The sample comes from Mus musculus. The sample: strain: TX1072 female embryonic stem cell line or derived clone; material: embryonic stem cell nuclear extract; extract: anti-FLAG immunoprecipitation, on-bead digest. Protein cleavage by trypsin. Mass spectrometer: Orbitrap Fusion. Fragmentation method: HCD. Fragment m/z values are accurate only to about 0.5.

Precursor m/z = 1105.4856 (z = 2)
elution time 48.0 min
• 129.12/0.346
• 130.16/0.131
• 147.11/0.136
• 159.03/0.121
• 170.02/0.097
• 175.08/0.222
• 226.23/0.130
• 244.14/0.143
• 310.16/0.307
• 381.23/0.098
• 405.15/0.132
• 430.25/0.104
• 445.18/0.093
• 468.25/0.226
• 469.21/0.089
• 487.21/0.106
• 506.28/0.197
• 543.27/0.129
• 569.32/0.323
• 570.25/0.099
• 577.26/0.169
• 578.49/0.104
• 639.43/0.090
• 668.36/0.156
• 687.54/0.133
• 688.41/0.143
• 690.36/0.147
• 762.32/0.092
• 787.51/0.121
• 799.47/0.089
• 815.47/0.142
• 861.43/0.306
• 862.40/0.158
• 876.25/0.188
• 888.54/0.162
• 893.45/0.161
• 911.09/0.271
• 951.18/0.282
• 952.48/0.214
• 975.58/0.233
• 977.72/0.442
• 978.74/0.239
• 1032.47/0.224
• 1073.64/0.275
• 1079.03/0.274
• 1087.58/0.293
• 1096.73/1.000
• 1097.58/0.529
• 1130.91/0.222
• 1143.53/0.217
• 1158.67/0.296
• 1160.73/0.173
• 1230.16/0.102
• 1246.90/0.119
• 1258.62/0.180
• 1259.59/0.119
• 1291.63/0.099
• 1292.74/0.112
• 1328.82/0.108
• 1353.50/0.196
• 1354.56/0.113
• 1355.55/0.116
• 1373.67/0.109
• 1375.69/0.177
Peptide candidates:
* EMENGEFDDKEAFVTSAYK (very high)
Modifications: none
Chemical formula: C96H140N22O36S
Calculated mass: 2208.9521 Da
Precursor error: +2.0 ppm
Source protein: Nuclear speckle splicing regulatory protein 1 (Nsrp1, Q5NCR9)
Position in protein: 130-148
Species: Mus musculus
Order not fixed by the main ion series: E1-M2, N4-E6, K10-A12
Peak labels: 129.12 y1-H2O, 147.11 y1, 310.16 y2, 381.23 y3, 468.25 y4, 469.21 y4 isotope, 487.21 b4-NH3, 543.27 b5-H2O, 569.32 y5, 570.25 y5 isotope, 668.36 y6, 687.54 y12^2+, 690.36 b6, 815.47 y7, 911.09 y16^2+, 975.58 y17^2+, 1096.73 precursor-H2O^2+, 1143.53 y10, 1258.62 y11, 1259.59 y11 isotope, 1373.67 y12